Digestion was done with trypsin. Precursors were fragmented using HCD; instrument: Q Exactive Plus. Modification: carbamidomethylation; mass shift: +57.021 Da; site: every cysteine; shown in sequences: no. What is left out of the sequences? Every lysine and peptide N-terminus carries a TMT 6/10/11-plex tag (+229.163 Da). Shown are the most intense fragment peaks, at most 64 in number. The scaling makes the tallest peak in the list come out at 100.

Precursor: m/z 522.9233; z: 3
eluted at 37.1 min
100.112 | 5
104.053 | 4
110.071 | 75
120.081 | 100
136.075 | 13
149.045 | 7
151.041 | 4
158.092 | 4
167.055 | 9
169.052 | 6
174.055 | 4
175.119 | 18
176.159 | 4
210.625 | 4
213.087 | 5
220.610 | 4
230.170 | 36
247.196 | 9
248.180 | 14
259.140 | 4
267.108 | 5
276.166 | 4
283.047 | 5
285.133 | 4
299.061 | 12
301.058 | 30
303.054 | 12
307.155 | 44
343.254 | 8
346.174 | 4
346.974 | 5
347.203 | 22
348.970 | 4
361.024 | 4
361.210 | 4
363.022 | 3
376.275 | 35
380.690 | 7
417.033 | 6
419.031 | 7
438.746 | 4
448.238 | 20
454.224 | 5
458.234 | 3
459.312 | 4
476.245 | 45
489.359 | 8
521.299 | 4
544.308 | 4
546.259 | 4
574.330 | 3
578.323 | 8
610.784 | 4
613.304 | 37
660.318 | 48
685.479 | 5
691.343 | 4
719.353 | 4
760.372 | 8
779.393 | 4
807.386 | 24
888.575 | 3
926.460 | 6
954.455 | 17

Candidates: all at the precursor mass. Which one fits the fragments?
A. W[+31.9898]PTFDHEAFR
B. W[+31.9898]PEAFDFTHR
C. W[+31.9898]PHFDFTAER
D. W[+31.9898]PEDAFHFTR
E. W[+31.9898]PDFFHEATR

Option E. How many b and y ions does each candidate match? 2 for A, 2 for B, 4 for C, 3 for D and 15 for E.

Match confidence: 0.90
Peak identities:
120.081 → Imm-F
110.071 → Imm-H
660.318 → b3
476.245 → y4
307.155 → y5^2
613.304 → y5
230.170 → intact tag
807.386 → b4
347.203 → y3
448.238 → b1
175.119 → y1
954.455 → b5
760.372 → y6
380.690 → y6^2
926.460 → a5
267.108 → int HE
454.224 → y7^2
213.087 → int PD
158.092 → y1-NH3
779.393 → a4
276.166 → y2
546.259 → b6^2
610.784 → b7^2
259.140 → y2-NH3
285.133 → int FH
458.234 → y4-H2O